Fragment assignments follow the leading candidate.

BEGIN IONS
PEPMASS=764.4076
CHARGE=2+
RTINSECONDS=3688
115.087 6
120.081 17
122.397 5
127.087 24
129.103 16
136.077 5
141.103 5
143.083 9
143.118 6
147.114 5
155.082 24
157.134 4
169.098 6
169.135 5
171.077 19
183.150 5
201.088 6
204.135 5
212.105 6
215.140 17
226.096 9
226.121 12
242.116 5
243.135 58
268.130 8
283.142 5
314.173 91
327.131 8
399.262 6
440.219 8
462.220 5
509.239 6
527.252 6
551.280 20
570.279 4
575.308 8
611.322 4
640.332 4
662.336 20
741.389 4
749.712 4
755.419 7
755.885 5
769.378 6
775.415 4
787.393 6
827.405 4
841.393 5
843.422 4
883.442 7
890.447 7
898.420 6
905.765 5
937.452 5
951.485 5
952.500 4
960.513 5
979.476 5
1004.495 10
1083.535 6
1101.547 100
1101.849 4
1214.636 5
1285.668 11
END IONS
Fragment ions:
y1-18 129.103
y1 147.114
int. EA 201.088
y2 204.135
int. PN 212.105
a2 215.140
b2 243.135
b3 314.173
int. PND 327.131
int. LPND 440.219
y4 462.220
int. PNDIS 527.252
y10(2+) 551.280
y5 575.308
int. PNDISI 640.332
y6 662.336
p-17(2+) 755.885
y7 775.415
y8 890.447
y9 1004.495
y10-18 1083.535
y10 1101.547
y11 1214.636
y12 1285.668
Shortlist:
1. IEALPNDISIEEGK - strong, 90%
Formula: C66H110N16O25; Share of listed intensity explained: 60%; Backbone bonds with an ion: 11 of 13; Order not fixed by the main ion series: I1-E2

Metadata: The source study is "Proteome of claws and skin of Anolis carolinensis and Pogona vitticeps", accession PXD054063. Organisms in this study: Anolis carolinensis and Pogona vitticeps. Sample conditions: material: back skin. Proteolytic enzyme: trypsin. Note that the data were acquired on Orbitrap Exploris 480 with HCD fragmentation.